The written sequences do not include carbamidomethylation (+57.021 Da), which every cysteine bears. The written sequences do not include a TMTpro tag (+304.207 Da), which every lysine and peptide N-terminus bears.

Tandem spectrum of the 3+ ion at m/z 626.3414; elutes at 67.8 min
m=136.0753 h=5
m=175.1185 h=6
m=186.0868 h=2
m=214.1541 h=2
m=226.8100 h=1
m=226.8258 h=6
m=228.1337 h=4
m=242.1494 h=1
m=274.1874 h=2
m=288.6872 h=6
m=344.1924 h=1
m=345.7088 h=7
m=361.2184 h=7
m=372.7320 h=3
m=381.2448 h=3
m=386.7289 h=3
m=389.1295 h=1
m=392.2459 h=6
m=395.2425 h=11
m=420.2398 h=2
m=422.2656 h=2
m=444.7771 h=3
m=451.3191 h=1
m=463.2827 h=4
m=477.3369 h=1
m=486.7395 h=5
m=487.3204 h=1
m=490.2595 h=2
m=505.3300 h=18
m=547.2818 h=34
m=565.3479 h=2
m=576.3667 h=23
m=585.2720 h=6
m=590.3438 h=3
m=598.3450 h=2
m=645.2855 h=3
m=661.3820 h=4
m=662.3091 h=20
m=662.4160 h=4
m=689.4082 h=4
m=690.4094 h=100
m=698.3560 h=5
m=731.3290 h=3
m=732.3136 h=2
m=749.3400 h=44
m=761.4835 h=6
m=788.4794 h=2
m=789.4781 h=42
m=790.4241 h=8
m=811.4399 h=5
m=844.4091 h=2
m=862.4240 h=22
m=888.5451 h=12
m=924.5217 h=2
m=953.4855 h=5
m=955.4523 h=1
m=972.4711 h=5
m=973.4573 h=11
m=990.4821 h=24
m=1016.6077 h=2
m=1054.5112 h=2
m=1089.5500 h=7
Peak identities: 136.0753 immonium Y, 175.1185 y1, 392.2459 a1, 420.2398 b1, 505.3300 a2, 585.2720 y5, 590.3438 b3, 661.3820 b4, 698.3560 y6, 790.4241 b5, 811.4399 y7, 924.5217 y8, 953.4855 b6
Suggested sequence: DIGAQ(+0.98)YIIIGHSER
Estimated probability: 90%
Modified residues: deamidation on Q5
Mass error: +0.5 ppm
Share of listed intensity explained: 14%
Measured neutral mass: 1876.002 Da

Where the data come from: Digest: trypsin. Spectra were acquired on Orbitrap Fusion Lumos.